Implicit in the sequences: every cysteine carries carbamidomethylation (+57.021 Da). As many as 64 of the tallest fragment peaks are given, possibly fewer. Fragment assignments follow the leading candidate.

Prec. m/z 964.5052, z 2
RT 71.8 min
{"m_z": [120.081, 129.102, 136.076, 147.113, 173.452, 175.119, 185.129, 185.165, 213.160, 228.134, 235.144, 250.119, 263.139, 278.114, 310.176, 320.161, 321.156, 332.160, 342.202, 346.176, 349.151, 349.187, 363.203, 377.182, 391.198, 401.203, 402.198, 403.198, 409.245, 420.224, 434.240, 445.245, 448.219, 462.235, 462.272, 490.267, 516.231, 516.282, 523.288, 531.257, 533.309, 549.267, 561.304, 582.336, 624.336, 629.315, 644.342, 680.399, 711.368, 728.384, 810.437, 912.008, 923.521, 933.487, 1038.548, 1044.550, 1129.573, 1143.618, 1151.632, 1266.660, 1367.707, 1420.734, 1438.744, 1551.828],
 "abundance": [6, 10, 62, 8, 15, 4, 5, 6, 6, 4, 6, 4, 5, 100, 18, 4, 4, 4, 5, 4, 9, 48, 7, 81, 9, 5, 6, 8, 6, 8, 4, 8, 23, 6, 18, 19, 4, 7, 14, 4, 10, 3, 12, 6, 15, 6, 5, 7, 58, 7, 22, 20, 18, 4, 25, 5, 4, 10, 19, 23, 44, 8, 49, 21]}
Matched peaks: 278.114: b3 | 377.182: b4 | 136.076: imm(Y) | 711.368: y6 | 1438.744: y13 | 349.187: a4 | 1367.707: y12 | 1038.548: y9 | 1266.660: y11 | 810.437: y7 | 1551.828: y14 | 1151.632: y10 | 490.267: b5 | 462.272: a5 | 310.176: y2 | 923.521: y8 | 624.336: y5 | 523.288: y4 | 561.304: b6 | 129.102: y1-H2O | 533.309: a6 | 147.113: y1 | 1420.734: y13-H2O | 235.144: internal-YV-CO | 185.165: internal-VI-CO | 409.245: y3 | 213.160: internal-VI | 402.198: internal-VSTN | 342.202: internal-LDL | 644.342: b7-H2O | 263.139: internal-YV | 185.129: internal-IA | 401.203: internal-IATD | 250.119: a3 | 320.161: internal-GYV
Top hit: GGYVIATDLDLVSTNVYK
Confidence: firm, 99%
PTMs: none | Formula: C87H138N20O29 | Monoisotopic mass: 1926.9939 Da | Precursor mass error: +1.0 ppm | Intensity explained: 79% | Backbone bonds with an ion: 15 of 17 | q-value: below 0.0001 | Protein's organism: Sulfurospirillum multivorans | Measured neutral mass: 1926.996 Da | Order not fixed by the main ion series: G1-Y3

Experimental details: The study's record names Sulfurospirillum multivorans and Sulfurospirillum cavolei NBRC 109482. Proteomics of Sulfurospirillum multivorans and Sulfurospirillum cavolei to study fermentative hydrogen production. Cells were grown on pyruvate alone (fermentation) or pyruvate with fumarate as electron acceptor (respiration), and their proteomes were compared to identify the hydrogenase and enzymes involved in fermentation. Experimental condition: material: cells; extract: crude extract, short SDS gel cleanup. Protein digestion was performed with trypsin. For these measurements the instrument was Orbitrap Fusion and fragmentation was done by HCD.